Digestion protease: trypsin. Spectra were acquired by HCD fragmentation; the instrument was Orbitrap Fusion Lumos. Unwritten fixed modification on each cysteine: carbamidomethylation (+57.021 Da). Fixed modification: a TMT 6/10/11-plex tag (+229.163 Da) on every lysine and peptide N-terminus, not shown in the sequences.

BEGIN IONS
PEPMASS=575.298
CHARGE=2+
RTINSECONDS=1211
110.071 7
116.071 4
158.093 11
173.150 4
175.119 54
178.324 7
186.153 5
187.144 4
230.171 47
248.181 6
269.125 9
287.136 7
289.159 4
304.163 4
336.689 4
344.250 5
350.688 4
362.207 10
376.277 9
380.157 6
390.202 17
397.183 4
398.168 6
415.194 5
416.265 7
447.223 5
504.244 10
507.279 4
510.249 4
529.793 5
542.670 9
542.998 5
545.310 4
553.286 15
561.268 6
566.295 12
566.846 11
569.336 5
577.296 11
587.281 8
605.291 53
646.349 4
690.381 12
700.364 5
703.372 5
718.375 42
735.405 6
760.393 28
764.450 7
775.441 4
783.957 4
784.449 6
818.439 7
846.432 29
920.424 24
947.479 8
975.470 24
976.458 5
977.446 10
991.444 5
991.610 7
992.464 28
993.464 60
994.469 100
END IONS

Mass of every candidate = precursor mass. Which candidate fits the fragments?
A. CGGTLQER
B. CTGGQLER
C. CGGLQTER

A fits best.

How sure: confident, 99%
Annotated peaks:
- 158.093: y1-NH3
- 175.119: y1
- 230.171: tag ion
- 287.136: y2-NH3
- 304.163: y2
- 362.207: a1
- 390.202: b1
- 415.194: y3-NH3
- 447.223: b2
- 504.244: b3
- 545.310: y4
- 566.295: p-H2O²⁺
- 577.296: a4
- 587.281: b4-H2O
- 605.291: b4
- 646.349: y5
- 690.381: a5
- 700.364: b5-H2O
- 703.372: y6
- 718.375: b5
- 760.393: y7
- 818.439: a6
- 846.432: b6
- 947.479: a7
- 975.470: b7